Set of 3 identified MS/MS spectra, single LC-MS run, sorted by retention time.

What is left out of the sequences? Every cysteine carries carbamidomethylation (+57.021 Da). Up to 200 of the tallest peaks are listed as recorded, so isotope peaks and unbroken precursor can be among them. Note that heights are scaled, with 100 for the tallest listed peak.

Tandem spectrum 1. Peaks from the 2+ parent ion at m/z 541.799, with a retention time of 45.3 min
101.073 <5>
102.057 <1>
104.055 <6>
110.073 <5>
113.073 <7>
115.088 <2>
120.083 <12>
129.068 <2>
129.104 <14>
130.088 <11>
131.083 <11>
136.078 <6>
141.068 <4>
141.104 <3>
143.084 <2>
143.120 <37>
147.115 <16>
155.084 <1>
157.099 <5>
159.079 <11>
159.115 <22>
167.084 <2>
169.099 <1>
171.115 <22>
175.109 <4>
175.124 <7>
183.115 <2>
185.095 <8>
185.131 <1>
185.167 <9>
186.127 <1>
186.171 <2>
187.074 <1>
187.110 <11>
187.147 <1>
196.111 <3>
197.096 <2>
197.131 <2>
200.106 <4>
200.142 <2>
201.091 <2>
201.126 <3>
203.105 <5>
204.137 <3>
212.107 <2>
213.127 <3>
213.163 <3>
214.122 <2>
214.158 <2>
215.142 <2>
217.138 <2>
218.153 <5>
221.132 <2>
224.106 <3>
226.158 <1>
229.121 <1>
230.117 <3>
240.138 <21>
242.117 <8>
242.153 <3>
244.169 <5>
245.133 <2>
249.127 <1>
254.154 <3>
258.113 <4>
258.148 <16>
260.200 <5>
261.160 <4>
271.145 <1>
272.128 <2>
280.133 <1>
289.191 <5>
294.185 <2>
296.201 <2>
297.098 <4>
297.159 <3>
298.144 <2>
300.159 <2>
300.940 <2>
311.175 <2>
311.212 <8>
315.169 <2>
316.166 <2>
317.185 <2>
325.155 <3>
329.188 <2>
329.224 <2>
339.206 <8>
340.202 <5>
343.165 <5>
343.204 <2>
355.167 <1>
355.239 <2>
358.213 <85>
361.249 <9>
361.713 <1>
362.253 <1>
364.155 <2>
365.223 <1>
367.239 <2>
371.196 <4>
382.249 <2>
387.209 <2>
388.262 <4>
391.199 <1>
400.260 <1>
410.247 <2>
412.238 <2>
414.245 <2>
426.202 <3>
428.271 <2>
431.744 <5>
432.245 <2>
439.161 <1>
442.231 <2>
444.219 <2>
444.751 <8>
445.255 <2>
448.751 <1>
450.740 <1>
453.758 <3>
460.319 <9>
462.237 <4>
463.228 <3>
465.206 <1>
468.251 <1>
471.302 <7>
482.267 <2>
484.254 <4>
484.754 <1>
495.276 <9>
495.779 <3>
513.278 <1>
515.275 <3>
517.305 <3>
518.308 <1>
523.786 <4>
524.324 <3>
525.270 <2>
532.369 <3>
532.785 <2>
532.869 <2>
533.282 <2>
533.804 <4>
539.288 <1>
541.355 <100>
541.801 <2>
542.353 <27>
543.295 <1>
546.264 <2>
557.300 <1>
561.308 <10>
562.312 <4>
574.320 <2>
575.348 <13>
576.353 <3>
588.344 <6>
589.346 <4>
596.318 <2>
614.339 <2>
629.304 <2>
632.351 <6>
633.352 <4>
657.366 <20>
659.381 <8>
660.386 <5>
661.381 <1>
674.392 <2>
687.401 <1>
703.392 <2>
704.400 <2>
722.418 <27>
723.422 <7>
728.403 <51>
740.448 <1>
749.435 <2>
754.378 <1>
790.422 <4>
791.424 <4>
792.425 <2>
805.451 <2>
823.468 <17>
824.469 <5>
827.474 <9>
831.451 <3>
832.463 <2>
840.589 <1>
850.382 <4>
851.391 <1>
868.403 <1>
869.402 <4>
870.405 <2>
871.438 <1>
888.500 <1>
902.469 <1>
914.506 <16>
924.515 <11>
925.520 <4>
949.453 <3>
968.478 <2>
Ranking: {"GTTTFDVTLK": "99%"}
Mods: none
Elemental formula: C48H79N11O17
Bond coverage: 8 of 9
Fragment matches: immonium F (120.083) | y1-H2O+ (129.104) | y1-NH3+ (130.088) | a2+ (131.083) | b2-H2O+ (141.068) | y1+ (147.115) | b2+ (159.079) | b3-H2O+ (242.117) | y2+ (260.200) | b4-H2O+ (343.165) | y3+ (361.249) | y6++ (361.713) | y3+ isotope (362.253) | int. TFD (364.155) | y7++ (412.238) | y8-H2O++ (453.758) | y4+ (460.319) | int. TFDV (463.228) | int. TTFD (465.206) | parent-NH3++ (533.282) | parent++ (541.801) | y5+ (575.348) | y5+ isotope (576.353) | y6+ (722.418) | y6+ isotope (723.422) | y7-H2O+ (805.451) | y7+ (823.468) | y7+ isotope (824.469) | y8+ (924.515) | y8+ isotope (925.520)
Probably co-isolated: DADHPLSNVIVATDR [z=3] - b2+ (187.074) | y3+ (391.199) | b4+ (439.161) | y4+ (462.237) | y5+ (561.308) | y6+ (674.392) | b8+ (850.382) | b9+ (949.453)

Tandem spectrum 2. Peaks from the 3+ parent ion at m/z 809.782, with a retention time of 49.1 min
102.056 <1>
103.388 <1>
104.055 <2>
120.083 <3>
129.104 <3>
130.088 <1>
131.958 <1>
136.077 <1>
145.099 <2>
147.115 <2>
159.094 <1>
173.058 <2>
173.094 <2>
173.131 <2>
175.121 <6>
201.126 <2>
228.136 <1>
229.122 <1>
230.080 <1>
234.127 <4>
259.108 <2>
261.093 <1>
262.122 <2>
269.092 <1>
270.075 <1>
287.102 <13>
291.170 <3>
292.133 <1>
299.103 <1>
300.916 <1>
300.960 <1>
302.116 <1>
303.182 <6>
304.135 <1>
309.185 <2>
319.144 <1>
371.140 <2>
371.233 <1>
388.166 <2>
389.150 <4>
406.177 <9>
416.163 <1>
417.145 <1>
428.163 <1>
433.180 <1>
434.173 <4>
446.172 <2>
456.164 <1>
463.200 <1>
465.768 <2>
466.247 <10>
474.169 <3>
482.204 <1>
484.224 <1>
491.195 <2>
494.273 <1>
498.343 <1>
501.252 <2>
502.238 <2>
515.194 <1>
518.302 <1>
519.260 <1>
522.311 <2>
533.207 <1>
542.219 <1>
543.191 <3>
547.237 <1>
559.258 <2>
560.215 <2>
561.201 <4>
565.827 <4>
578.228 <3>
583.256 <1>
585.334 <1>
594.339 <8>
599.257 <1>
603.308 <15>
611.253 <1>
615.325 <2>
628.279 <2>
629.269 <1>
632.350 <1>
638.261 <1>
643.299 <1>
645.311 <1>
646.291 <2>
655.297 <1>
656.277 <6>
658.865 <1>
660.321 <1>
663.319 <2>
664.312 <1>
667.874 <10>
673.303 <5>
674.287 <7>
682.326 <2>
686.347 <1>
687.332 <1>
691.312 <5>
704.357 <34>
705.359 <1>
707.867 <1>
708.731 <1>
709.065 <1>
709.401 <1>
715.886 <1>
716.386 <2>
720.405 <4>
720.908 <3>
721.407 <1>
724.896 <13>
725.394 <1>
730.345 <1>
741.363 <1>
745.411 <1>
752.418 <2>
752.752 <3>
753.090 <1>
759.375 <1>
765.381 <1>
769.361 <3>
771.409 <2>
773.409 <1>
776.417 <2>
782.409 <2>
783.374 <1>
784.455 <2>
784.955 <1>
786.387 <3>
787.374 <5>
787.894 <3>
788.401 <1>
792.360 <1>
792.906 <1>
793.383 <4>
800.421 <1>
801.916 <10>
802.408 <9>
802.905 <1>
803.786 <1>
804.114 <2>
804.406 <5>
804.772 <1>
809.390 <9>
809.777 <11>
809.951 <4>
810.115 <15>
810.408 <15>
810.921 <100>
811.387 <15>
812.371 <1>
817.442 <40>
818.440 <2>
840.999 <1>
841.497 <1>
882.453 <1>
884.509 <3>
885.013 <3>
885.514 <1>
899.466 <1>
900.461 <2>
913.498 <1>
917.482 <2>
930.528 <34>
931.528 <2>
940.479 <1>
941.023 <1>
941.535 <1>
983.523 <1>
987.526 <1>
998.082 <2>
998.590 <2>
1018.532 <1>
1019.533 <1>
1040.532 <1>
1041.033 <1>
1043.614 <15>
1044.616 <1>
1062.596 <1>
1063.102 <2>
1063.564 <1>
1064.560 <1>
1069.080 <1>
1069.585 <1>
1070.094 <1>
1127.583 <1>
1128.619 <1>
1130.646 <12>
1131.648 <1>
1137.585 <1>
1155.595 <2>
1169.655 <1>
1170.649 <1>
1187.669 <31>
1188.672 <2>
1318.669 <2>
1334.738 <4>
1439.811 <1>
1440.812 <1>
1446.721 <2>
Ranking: {"TAMENLSIKPIIEPIRGGTDGSK": "90%"}
Mods: none
Elemental formula: C104H179N29O35S
Bond coverage: 10 of 22
Protein match: Peptidase T (pepT, A0A2R8A0R2)
Fragment matches: immonium E (102.056) | immonium M (104.055) | y1-H2O+ (129.104) | y1-NH3+ (130.088) | a2+ (145.099) | y1+ (147.115) | b2+ (173.094) | y3+ (291.170) | b3+ (304.135) | b4+ (433.180) | y10++ (494.273) | y6-NH3+ (547.237) | b6+ (660.321) | y14++ (720.405) | y14++ isotope (720.908) | y14++ 2nd isotope (721.407) | y21+++ (752.418) | y21+++ isotope (752.752) | y21+++ 2nd isotope (753.090) | y8-H2O+ (759.375) | y15++ (784.455) | y15++ isotope (784.955) | parent-H2O+++ (803.786) | parent-NH3+++ (804.114) | parent+++ (809.777) | parent+++ isotope (810.115) | y16++ (840.999) | y16++ isotope (841.497) | y17++ (884.509) | y17++ isotope (885.013) | y17++ 2nd isotope (885.514) | y10+ (987.526) | y19++ (998.082) | y19++ isotope (998.590) | y20++ (1062.596) | y20++ isotope (1063.102) | b20++ (1069.080) | b20++ isotope (1069.585) | b20++ 2nd isotope (1070.094) | y14+ (1439.811) | y14+ isotope (1440.812)

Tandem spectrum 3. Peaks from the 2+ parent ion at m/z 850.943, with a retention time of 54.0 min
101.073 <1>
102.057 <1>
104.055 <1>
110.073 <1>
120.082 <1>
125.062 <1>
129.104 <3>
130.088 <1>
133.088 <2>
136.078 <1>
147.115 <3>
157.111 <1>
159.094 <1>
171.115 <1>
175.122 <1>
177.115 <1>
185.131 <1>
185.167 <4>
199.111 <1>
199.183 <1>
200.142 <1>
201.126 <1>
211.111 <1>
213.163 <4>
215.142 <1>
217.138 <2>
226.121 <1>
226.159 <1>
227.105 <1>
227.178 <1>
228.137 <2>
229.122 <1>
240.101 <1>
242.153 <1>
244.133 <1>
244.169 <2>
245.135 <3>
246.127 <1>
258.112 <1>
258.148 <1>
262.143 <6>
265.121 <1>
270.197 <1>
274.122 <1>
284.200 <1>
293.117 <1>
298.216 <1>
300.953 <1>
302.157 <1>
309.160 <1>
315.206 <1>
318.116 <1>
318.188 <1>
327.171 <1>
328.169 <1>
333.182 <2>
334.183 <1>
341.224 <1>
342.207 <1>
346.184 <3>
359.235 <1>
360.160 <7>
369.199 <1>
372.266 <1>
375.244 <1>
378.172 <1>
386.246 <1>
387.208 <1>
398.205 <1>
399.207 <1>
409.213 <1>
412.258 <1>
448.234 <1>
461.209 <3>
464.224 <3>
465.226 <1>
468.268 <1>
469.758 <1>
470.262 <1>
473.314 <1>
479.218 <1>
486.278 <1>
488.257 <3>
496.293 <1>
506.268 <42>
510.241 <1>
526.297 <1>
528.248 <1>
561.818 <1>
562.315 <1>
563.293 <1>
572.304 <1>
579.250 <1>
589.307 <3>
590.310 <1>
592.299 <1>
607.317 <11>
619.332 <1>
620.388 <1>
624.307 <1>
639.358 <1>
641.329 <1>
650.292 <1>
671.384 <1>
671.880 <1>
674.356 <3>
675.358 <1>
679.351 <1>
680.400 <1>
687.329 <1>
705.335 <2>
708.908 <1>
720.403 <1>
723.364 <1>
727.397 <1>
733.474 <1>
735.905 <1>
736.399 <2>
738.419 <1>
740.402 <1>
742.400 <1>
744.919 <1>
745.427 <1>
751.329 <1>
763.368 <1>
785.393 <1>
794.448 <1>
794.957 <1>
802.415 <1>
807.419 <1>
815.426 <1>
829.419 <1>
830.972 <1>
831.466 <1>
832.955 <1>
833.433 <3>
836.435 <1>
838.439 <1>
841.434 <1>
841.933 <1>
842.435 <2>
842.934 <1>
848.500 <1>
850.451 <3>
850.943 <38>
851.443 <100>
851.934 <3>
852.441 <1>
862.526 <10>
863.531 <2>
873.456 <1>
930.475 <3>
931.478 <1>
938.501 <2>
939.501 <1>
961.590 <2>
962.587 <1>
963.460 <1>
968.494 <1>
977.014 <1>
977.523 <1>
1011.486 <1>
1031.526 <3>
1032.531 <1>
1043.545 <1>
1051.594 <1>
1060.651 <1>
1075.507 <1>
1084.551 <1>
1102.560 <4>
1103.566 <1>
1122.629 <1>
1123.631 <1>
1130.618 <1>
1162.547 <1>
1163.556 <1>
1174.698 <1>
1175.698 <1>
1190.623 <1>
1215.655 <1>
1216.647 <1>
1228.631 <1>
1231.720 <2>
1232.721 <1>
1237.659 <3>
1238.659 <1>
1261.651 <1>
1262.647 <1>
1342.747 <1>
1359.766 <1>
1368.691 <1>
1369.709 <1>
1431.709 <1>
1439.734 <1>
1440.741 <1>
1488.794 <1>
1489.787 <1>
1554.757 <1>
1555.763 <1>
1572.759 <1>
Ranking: {"RIPEIEAEIADMADK": "99%"}
Mods: none
Elemental formula: C72H121N19O26S
Bond coverage: 10 of 14
Protein match: Phosphate-specific transport system accessory protein PhoU (phoU, A0A2R7ZYM6)
Fragment matches: immonium E (102.057) | immonium M (104.055) | y1-H2O+ (129.104) | y1-NH3+ (130.088) | y1+ (147.115) | y2-H2O+ (244.133) | y2+ (262.143) | b2+ (270.197) | y3+ (333.182) | y3+ isotope (334.183) | y4+ (464.224) | y4+ isotope (465.226) | b8++ (469.758) | b4+ (496.293) | b9++ (526.297) | b10++ (561.818) | y5+ (579.250) | b11++ (619.332) | y6+ (650.292) | b6-H2O+ (720.403) | b6+ (738.419) | y7+ (763.368) | parent-H2O++ (841.933) | parent-NH3++ (842.435) | parent-NH3++ isotope (842.934) | parent++ (850.943) | b8+ (938.501) | b8+ isotope (939.501) | y9+ (963.460) | b9+ (1051.594) | b10+ (1122.629) | b10+ isotope (1123.631) | b11+ (1237.659) | b11+ isotope (1238.659) | b12+ (1368.691) | y13+ (1431.709) | b13+ (1439.734) | b13+ isotope (1440.741) | b14+ (1554.757) | b14+ isotope (1555.763)

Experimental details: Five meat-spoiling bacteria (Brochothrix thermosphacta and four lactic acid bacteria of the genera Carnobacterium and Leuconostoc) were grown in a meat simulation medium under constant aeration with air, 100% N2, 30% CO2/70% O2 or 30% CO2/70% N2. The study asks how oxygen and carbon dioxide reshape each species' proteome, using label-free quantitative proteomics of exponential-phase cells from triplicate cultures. Digestion: trypsin. How were the spectra acquired? On Q Exactive HF-X, using HCD.